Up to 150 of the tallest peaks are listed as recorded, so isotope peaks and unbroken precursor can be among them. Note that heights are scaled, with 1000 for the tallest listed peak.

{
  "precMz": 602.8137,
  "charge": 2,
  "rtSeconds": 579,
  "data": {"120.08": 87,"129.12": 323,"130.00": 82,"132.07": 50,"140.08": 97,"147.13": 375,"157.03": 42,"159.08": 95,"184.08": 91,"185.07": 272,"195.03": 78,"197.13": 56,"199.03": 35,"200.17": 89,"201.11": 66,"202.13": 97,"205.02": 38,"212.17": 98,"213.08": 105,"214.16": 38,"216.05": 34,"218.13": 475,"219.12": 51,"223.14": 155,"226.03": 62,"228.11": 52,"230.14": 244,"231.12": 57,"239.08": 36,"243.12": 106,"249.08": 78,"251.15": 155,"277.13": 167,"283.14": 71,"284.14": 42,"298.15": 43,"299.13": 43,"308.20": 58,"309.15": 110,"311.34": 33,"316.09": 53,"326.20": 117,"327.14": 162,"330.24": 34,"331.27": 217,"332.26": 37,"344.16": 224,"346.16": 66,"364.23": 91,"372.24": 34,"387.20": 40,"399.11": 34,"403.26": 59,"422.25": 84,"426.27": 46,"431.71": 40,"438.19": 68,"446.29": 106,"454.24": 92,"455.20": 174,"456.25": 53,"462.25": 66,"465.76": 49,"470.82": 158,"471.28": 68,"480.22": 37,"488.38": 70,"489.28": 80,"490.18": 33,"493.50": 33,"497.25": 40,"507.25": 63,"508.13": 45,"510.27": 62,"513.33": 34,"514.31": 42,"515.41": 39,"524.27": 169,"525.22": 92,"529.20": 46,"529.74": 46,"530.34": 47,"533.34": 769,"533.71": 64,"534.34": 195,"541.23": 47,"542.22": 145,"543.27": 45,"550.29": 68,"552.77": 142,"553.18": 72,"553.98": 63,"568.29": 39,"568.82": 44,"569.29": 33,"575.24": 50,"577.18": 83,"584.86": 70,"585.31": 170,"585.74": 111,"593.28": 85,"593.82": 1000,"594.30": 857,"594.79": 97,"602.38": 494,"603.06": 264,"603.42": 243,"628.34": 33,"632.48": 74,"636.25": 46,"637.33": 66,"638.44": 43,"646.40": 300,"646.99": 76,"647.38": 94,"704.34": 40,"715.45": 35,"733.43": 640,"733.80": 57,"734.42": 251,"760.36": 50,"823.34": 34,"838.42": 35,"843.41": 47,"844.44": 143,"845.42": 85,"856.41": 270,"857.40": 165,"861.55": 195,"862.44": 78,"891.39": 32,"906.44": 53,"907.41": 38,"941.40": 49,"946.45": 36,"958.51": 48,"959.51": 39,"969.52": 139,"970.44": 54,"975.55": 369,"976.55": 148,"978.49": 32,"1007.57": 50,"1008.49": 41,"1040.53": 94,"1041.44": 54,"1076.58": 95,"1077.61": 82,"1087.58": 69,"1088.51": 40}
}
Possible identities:
1. QTNQSISDIAK, very high, 99%
Mods: none | Chemical formula: C49H85N15O20 | Monoisotopic mass: 1203.6095 Da | Bonds covered: 10 of 10 | Protein match: histidine kinase (Nmar_1076, A9A4J4) | Protein positions: 431-441 | Observed mass: 1203.613 Da
Annotated peaks: 593.82 p-H2O²⁺ | 533.34 y5 | 733.43 y7 | 218.13 y2 | 147.13 y1 | 975.55 y9 | 129.12 y1-H2O | 646.40 y6 | 856.41 b8-H2O | 230.14 b2 | 344.16 b3 | 331.27 y3 | 861.55 y8 | 455.20 b4-NH3 | 327.14 b3-NH3 | 976.55 y9 iso1 | 542.22 b5-NH3 | 844.44 y8-NH3 | 969.52 b9-H2O | 326.20 b3-H2O | 446.29 y4 | 213.08 b2-NH3 | 212.17 b2-H2O | 202.13 a2 | 1076.58 y10 | 1040.53 b10-H2O | 454.24 b4-H2O | 200.17 y2-H2O | 845.42 y8-NH3 iso1 | 1077.61 y10 iso1 | 862.44 y8 iso1 | 316.09 a3 | 456.25 b4-NH3 iso1 | 958.51 y9-NH3 | 541.23 b5-H2O | 543.27 b5-NH3 iso1 | 715.45 y7-H2O | 628.34 y6-H2O

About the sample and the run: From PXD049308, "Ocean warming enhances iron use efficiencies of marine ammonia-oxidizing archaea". Sample species: Nitrosopumilus maritimus SCM1. The sample: strain: SCM1; material: whole cells; medium: trace metal clean medium with 1 mM ammonia. Proteolysis was carried out with trypsin. Acquisition was done on Orbitrap Fusion. Fragment m/z values are accurate only to about 0.5.